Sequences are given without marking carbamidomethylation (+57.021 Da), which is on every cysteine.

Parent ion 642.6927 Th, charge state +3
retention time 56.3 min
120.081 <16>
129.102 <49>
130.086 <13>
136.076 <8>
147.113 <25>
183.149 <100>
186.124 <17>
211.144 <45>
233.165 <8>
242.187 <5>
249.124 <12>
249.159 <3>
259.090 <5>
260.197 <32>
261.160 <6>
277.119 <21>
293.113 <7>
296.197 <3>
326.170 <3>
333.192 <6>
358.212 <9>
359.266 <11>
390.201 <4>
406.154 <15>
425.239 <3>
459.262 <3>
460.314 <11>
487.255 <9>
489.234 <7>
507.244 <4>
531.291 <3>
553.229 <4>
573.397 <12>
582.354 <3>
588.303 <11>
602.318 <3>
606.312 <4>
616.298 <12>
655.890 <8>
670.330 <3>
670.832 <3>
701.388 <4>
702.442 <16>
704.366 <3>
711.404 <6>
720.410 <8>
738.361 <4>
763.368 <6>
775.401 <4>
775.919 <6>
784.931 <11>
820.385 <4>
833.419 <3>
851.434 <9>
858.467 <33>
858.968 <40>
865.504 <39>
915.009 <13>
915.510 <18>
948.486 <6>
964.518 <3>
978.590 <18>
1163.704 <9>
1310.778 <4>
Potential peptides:
- PLFEEFGKIYELTVLK (99%)
Modifications: none | Monoisotopic mass: 1925.0550 Da | Error: +0.7 ppm | Order taken from the database: none
Ion assignments:
imm(F)	120.08
y1-18	129.10
y1-17	130.09
imm(Y)	136.08
y1	147.11
a2	183.15
GK internal	186.12
b2	211.14
LF-28 internal	233.17
y2-18	242.19
FE-28 internal	249.12
EE internal	259.09
y2	260.20
LF internal	261.16
FE internal	277.12
YE internal	293.11
FGK internal	333.19
b3	358.21
y3	359.27
LFE internal	390.20
a4	459.26
y4	460.31
b4	487.26
YELT internal	507.24
b9(2+)	531.29
FEEF internal	553.23
y5	573.40
y10(2+)	582.35
a5	588.30
b5	616.30
y11(2+)	655.89
y6	702.44
y12-18(2+)	711.40
y12(2+)	720.41
b6	763.37
b13-18(2+)	775.40
y13(2+)	784.93
b7	820.39
y14(2+)	858.47
y14(2+)+i	858.97
y7	865.50
y15(2+)	915.01
y15(2+)+i	915.51
b8	948.49
y8	978.59
y10	1163.70
y11	1310.78

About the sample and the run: Sample conditions: run type: standard. MS2 fragmentation method: HCD. Source: synthetic peptides.